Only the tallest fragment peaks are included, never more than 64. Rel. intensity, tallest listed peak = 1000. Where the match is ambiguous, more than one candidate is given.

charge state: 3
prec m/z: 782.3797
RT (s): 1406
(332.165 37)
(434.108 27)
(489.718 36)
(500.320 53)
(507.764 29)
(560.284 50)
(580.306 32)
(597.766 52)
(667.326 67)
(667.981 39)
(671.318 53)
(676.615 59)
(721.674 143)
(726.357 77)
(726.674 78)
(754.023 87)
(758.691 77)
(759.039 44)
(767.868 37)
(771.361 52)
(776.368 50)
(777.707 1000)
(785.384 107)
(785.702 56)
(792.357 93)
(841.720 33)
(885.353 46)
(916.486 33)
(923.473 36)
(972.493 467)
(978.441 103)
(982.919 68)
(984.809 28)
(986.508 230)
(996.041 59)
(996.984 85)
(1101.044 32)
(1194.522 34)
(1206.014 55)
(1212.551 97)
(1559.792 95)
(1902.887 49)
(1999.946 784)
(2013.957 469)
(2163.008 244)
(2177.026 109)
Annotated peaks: 500.320 [y4+], 986.508 [y8+], 2013.957 [y16+], 2177.026 [y17+], 332.165 [b3+], 792.357 [b7+], 978.441 [b8+], 1212.551 [b10+], 1194.522 [b10-H2O+], 776.368 [prec-H2O+++]
Proposed sequence: APYPEAYWFSFPNTC[Propionamide]PQKK (0.35)

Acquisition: Taxon: Pythium sp. PV So7. Digestion of the proteins employed trypsin. These spectra were measured on Bruker Daltonics micrOTOF series.